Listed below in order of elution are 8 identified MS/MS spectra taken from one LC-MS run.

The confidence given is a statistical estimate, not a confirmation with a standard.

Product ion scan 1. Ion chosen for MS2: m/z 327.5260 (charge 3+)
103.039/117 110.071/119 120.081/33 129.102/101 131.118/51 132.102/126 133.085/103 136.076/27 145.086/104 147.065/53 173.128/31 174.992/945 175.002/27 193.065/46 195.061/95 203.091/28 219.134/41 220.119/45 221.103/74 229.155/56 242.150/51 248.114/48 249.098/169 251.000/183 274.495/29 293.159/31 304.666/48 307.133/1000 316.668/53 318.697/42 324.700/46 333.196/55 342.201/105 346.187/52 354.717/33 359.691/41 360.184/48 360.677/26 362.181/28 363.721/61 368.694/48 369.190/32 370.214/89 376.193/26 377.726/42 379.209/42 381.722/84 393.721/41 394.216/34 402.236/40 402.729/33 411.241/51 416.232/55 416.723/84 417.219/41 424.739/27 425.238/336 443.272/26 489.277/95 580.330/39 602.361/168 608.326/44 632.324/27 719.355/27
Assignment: LQHIRNSL
P(correct): 99%
Chemical formula: C42H73N15O12 | Mass error: -0.1 ppm | Share of listed intensity explained: 23% | Neutral mass: 979.556 Da
Annotation:
110.071,imm(H)
132.102,y1
219.134,y2
242.150,b2
324.700,b5++
362.181,b3-NH3
370.214,y6++
379.209,b3
381.722,b6++
416.232,b7-H2O++
416.723,b7-NH3++
425.238,b7++
489.277,y4
602.361,y5

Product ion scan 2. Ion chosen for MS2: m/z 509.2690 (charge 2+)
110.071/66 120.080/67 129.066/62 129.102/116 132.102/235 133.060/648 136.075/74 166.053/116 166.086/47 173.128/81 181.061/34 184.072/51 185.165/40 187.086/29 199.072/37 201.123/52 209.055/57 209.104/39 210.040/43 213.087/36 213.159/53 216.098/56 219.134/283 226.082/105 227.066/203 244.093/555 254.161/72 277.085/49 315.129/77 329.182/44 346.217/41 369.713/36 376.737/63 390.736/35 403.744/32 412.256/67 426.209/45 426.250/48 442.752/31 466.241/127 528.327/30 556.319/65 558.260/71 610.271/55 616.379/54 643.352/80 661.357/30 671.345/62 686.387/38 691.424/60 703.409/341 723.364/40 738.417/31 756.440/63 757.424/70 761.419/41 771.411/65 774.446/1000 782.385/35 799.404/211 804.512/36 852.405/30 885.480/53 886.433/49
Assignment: DQASRLQSL
P(correct): 99%
Chemical formula: C41H72N14O16 | Mass error: -1.6 ppm | Share of listed intensity explained: 58% | Neutral mass: 1016.523 Da
Annotation:
132.102,y1
201.123,y2-H2O
216.098,a2
219.134,y2
226.082,b2-H2O
227.066,b2-NH3
244.093,b2
315.129,b3
329.182,y3-H2O
442.752,y8-H2O++
558.260,b5
616.379,y5
643.352,a6
671.345,b6
686.387,y6-NH3
703.409,y6
756.440,y7-H2O
757.424,y7-NH3
771.411,a7
774.446,y7
782.385,b7-NH3
799.404,b7
885.480,y8-NH3
886.433,b8

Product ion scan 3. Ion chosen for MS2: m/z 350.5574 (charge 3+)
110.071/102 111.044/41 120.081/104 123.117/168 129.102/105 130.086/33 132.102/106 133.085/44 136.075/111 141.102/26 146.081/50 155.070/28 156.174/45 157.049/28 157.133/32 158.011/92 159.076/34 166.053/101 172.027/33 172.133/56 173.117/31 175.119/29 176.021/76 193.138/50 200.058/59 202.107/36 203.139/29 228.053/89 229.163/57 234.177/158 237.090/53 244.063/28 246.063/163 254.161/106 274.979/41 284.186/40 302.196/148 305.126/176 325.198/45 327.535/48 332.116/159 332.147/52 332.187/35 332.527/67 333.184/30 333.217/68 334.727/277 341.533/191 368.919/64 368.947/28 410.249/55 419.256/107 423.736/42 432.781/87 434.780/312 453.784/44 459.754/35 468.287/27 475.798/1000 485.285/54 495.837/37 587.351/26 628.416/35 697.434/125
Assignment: VPRPAARVAL
P(correct): 90%
Chemical formula: C47H84N16O11 | Mass error: -0.2 ppm | Share of listed intensity explained: 23% | Neutral mass: 1048.650 Da
Annotation:
132.102,y1
203.139,y2
325.198,int(RPA)
475.798,y9++
697.434,y7

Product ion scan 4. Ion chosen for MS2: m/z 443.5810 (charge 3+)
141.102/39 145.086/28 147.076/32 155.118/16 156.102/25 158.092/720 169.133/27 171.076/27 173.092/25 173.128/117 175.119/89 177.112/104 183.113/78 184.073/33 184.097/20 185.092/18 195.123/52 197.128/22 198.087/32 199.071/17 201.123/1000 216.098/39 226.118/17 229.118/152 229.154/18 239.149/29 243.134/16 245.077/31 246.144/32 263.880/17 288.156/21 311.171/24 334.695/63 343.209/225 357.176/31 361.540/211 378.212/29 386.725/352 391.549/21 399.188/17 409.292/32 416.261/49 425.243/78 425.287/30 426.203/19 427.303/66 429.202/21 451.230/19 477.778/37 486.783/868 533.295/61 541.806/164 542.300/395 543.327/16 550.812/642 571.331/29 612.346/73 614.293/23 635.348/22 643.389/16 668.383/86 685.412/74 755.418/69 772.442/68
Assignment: DLQSISPGSRLR
P(correct): 90%
Chemical formula: C55H97N19O19 | Mass error: +0.3 ppm | Share of listed intensity explained: 76% | Neutral mass: 1327.721 Da
Annotation:
158.092,y1-NH3
175.119,y1
185.092,int(SP)
198.087,int(QS-H2O)
201.123,a2
216.098,int(QS)
229.118,b2
288.156,int(SIS)
334.695,y6-NH3++
343.209,y6++
357.176,b3
378.212,y7-NH3++
386.725,y7++
477.778,y9-H2O++
486.783,y9++
541.806,y10-H2O++
542.300,y10-NH3++
550.812,y10++
571.331,y5-NH3
668.383,y6-NH3
685.412,y6
755.418,y7-NH3
772.442,y7

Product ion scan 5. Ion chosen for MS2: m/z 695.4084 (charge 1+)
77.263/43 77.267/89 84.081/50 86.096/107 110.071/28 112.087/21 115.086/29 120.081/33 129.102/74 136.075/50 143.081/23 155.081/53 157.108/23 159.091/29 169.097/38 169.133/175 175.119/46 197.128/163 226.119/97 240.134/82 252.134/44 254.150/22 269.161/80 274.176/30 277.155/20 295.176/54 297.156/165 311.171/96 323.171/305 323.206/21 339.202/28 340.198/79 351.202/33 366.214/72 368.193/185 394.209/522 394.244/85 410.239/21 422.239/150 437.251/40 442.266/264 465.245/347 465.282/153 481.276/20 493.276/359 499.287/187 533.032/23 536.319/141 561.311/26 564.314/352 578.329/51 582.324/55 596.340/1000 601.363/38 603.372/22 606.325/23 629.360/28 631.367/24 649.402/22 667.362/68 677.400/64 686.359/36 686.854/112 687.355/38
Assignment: VPGPAAAL
P(correct): 99%
Chemical formula: C32H54N8O9 | Mass error: -0.4 ppm | Share of listed intensity explained: 76% | Neutral mass: 694.401 Da
Annotation:
86.096,imm(L/I)
115.086,int(AA-CO)
143.081,int(AA)
155.081,int(PG)
169.097,int(PA)
169.133,a2
197.128,b2
226.119,int(GPA)
240.134,int(PAA)
252.134,int(PGP)
254.150,b3
274.176,y3
297.156,int(GPAA)
311.171,int(PAAA)
323.171,int(PGPA)
323.206,a4
351.202,b4
394.209,int(PGPAA)
394.244,a5
422.239,b5
442.266,y5
465.245,int(PGPAAA)
465.282,a6
493.276,b6
499.287,y6
536.319,a7
564.314,b7
596.340,y7
677.400,parent-H2O

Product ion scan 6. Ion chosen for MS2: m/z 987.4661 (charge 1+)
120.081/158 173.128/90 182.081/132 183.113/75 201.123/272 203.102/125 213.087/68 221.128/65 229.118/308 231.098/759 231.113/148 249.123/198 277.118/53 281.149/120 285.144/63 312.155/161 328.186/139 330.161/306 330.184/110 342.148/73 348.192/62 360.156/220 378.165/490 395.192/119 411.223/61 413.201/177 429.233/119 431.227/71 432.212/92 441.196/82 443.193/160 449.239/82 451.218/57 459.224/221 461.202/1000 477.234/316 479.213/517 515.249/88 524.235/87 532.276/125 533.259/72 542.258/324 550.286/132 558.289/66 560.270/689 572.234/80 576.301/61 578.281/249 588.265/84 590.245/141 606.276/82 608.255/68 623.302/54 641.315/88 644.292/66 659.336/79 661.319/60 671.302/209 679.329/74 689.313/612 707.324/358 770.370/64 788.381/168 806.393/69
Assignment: TEFTVEVY
P(correct): 99%
Chemical formula: C46H66N8O16 | Mass error: -0.9 ppm | Share of listed intensity explained: 66% | Neutral mass: 986.459 Da
Annotation:
120.081,imm(F)
173.128,int(TV-CO)
182.081,y1
183.113,int(TV-H2O)
201.123,int(TV)
203.102,a2
221.128,int(FT-CO)
229.118,int(VE)
231.098,b2
231.113,int(FT-H2O)
249.123,int(FT)
277.118,int(EF)
281.149,y2
328.186,int(VEV)
348.192,int(FTV)
378.165,b3
429.233,int(TVEV)
451.218,a4
461.202,b4-H2O
477.234,int(EFTV)
479.213,b4
550.286,a5
560.270,b5-H2O
578.281,b5
679.329,a6
689.313,b6-H2O
707.324,b6
788.381,b7-H2O
806.393,b7

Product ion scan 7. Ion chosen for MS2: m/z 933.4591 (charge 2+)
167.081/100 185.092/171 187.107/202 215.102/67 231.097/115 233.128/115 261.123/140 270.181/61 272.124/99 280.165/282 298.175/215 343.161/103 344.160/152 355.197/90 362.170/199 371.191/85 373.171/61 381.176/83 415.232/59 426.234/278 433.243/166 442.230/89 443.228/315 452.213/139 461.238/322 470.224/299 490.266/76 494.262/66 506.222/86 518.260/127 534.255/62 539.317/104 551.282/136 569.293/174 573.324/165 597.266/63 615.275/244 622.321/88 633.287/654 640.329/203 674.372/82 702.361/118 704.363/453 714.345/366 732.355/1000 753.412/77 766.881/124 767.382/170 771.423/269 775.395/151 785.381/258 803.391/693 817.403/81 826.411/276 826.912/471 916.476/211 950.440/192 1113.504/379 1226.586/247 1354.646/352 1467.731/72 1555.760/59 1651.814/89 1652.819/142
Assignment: DVPSIQIYSSRELEET
P(correct): 90%
Chemical formula: C80H128N20O31 | Mass error: -1.0 ppm | Share of listed intensity explained: 34% | Neutral mass: 1864.904 Da
Annotation:
187.107,a2
215.102,b2
231.097,y2-H2O
280.165,int(PSI-H2O)
298.175,int(PSI)
381.176,b4-H2O
426.234,int(PSIQ)
494.262,b5-H2O
539.317,int(PSIQI)
622.321,b6-H2O
640.329,b6
753.412,b7
817.403,y14-H2O++
826.411,y14++
826.912,y14++ M+1
916.476,b8
950.440,y8
1113.504,y9
1226.586,y10
1354.646,y11
1467.731,y12
1651.814,y14
1652.819,y14 M+1

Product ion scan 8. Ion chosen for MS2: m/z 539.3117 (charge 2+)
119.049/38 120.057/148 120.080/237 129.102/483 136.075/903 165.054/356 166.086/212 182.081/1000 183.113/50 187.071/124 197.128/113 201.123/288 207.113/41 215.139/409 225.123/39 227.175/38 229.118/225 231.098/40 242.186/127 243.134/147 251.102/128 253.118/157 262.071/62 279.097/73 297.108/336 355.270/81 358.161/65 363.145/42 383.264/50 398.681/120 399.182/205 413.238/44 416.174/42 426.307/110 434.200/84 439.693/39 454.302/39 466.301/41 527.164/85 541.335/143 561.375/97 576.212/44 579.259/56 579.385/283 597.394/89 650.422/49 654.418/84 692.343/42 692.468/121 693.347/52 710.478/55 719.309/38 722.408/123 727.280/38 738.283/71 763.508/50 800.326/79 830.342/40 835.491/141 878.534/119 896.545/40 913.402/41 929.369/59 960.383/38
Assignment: EIIKLIADY
P(correct): 99%
Chemical formula: C51H84N10O15 | Mass error: -2.7 ppm | Share of listed intensity explained: 51% | Neutral mass: 1076.609 Da
Annotation:
136.075,imm(Y)
182.081,y1
187.071,int(AD)
215.139,a2
225.123,b2-H2O
227.175,int(II)
242.186,int(IK)
243.134,b2
279.097,y2-H2O
297.108,y2
355.270,int(IIK)
413.238,int(LIAD)
426.307,int(KLIA)
466.301,b4-H2O
579.385,b5-H2O
597.394,b5
692.468,b6-H2O
710.478,b6
722.408,y6
763.508,b7-H2O
835.491,y7
878.534,b8-H2O
896.545,b8

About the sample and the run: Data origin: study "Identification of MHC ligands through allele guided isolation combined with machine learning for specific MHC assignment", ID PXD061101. Sample from Homo sapiens. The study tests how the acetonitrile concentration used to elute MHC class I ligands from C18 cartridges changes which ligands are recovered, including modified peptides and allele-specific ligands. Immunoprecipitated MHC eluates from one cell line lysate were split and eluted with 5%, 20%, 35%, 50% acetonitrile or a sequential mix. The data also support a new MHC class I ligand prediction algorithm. Experimental condition: strain: LP-1; material: cell line MHC class I immunopeptides; extract: sequential acetonitrile elution (mix). Protease treatment was omitted before the peptides were measured. Instrument: Q Exactive, HCD.